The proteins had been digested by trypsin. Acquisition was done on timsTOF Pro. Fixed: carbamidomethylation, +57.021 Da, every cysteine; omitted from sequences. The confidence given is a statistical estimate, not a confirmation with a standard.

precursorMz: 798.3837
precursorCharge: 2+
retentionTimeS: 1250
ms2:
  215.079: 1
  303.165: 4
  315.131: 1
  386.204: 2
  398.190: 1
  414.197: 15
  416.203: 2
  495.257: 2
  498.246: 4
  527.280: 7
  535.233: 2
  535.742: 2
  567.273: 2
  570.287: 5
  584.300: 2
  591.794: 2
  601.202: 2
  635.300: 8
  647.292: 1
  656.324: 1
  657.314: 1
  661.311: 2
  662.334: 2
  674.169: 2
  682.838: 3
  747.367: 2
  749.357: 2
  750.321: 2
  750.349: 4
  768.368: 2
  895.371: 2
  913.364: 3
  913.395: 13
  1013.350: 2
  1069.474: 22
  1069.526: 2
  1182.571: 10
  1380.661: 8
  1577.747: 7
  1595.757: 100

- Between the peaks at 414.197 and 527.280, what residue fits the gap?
  Gap of 113.083 observed, consistent with residue mass 113.084 for leucine or isoleucine (L/I).

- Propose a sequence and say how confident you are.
  1) VDAQIGVYDHEHGR: very strong

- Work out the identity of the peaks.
  1595.757: prec, 1069.474: y9, 414.197: b4, 913.395: y7, 1182.571: y10, 635.300: y5, 527.280: b5, 498.246: y4, 895.371: y7-H2O, 386.204: a4, 591.794: y10²⁺, 750.321: y6, 584.300: b6, 567.273: b6-NH3, 315.131: internal DAQ, 647.292: y11-NH3²⁺

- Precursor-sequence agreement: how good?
  Theoretical m/z 798.3817; mass error +2.5 ppm.

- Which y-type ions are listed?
  y4, y5, y6, y7, y9 and y10.

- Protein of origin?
  7,8-dihydroneopterin aldolase (CCNA_00421, A0A0H3C4M3), residues 30 to 43.

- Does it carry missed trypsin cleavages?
  None were missed.